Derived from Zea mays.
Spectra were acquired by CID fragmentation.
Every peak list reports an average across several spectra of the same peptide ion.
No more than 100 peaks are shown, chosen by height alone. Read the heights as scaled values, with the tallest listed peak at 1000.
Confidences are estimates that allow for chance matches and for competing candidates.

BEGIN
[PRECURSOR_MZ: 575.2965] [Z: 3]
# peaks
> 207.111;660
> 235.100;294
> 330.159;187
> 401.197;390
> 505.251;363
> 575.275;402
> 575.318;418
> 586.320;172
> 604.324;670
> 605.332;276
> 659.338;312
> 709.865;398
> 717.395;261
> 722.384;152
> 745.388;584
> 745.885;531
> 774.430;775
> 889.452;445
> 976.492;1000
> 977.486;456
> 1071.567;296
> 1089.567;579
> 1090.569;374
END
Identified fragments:
  505.251 y4
  604.324 y5 +V
  717.395 y6 +I
  774.430 y7 +G
  889.452 y8 +D
  976.492 y9 +S
  1089.567 y10 +L
  659.338 y12(2+) +EV
  709.865 y13(2+) +T
  745.388 y14(2+) +A
  235.100 b2 +AY
  586.320 y5-H2O
  1071.567 y10-H2O
  207.111 a2
  330.159 internal TEV
  401.197 internal ATEV
  605.332 y5 isotope
  745.885 y14(2+) isotope
  977.486 y9 isotope
  1090.569 y10 isotope
Top candidate: AYATEVLSDGIVDDKK - 99%
Modifications: none | Elemental formula: C75H122N18O28 | Matched intensity: 90% | Bond coverage: 10 of 15 | Residues whose order the peaks leave open: A1-Y2, E5-V6, D13-K16